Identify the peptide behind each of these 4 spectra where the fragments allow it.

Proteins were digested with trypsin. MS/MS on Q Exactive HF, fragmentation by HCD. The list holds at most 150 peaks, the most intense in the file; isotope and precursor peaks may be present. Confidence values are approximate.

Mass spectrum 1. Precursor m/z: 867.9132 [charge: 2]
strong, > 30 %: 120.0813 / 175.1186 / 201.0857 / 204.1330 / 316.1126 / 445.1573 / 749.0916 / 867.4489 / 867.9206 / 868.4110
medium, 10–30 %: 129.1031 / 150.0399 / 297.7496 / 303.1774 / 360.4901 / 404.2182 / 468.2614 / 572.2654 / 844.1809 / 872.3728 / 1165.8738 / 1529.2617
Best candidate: (+26)-SSDEIENAFQALAEGK
Assignment confidence: very weak
Could also be: none
Ion assignments: 120.0813 F immonium; 129.1031 y1-18; 201.0857 b2; 204.1330 y2; 316.1126 b3; 404.2182 y4; 445.1573 b4; 872.3728 b8

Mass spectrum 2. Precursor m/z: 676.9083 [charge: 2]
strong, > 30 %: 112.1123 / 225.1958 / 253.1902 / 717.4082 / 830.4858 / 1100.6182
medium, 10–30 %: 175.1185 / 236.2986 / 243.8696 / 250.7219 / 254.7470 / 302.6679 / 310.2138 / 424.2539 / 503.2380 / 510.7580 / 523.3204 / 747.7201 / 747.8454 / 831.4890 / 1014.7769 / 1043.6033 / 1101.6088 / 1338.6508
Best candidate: (+26)-LLGNVLVC(cam)VLAR
Assignment confidence: moderate
Could also be: none
Ion assignments: 112.1123 a1; 175.1185 y1; 225.1958 a2; 253.1902 b2; 310.2138 b3; 424.2539 b4; 523.3204 b5; 717.4082 y6; 830.4858 y7; 831.4890 y7 iso1; 1043.6033 y9; 1100.6182 y10

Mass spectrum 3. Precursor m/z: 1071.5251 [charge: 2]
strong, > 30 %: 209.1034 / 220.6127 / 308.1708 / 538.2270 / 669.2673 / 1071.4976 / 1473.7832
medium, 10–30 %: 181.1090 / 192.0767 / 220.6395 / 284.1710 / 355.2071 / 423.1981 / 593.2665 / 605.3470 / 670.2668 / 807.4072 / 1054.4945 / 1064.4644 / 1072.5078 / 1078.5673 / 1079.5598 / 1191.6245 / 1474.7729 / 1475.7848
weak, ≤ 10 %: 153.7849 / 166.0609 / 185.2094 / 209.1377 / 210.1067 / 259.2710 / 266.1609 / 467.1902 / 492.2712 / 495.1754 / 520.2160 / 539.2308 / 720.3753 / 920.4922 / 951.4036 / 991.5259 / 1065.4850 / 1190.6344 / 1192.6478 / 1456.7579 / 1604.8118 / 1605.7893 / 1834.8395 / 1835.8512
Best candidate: AHVDDMPNALSALSDLHAHK
Assignment confidence: very strong
Could also be: none
Mods: none | Mass error: +1.5 ppm
Ion assignments: 181.1090 a2; 209.1034 b2; 210.1067 b2 iso1; 266.1609 y2-18; 284.1710 y2; 308.1708 b3; 355.2071 y3; 423.1981 b4; 467.1902 internal-HVDD; 492.2712 y4; 520.2160 b5-18; 538.2270 b5; 539.2308 b5 iso1; 605.3470 y5; 669.2673 b6; 670.2668 b6 iso1; 720.3753 y6; 807.4072 y7; 920.4922 y8; 951.4036 b9; 991.5259 y9; 1064.4644 b10; 1078.5673 y10; 1191.6245 y11; 1456.7579 y14-17; 1473.7832 y14; 1604.8118 y15; 1834.8395 y17; 1835.8512 y17 iso1

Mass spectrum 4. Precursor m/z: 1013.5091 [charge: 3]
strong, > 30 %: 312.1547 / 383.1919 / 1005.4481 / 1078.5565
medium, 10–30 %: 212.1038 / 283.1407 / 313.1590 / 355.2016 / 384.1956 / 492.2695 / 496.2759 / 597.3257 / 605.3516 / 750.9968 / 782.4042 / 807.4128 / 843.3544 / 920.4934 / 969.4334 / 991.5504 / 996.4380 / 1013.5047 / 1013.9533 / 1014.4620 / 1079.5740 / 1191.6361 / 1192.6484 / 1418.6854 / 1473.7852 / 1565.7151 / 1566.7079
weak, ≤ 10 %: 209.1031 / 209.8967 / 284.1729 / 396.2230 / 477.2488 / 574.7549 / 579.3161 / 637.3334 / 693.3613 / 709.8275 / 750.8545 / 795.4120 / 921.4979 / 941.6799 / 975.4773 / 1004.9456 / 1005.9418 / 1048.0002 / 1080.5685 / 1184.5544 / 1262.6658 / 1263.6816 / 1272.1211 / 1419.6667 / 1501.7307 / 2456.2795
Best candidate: (+26)-VADALTNAVAHVDDM(ox)PNALSALSDLHAHK
Assignment confidence: strong
Could also be: none
Mods: an acetaldehyde adduct on the N-terminus and oxidation on M15 | Mass error: +4.2 ppm
Ion assignments: 209.1031 internal-AH; 212.1038 internal-PN; 283.1407 internal-PNA; 284.1729 y2; 312.1547 b3; 313.1590 b3 iso1; 383.1919 b4; 384.1956 b4 iso1; 396.2230 internal-PNAL; 492.2695 y4; 496.2759 b5; 579.3161 b6-18; 597.3257 b6; 605.3516 y5; 693.3613 b7-18; 782.4042 b8; 807.4128 y7; 920.4934 y8; 921.4979 y8 iso1; 975.4773 y18(2+); 991.5504 y9; 1013.5047 prec(3+); 1078.5565 y10; 1191.6361 y11; 1192.6484 y11 iso1; 1262.6658 y12; 1272.1211 y24(2+); 1418.6854 b14; 1473.7852 y14; 1501.7307 b15-64; 1565.7151 b15; 1566.7079 b15 iso1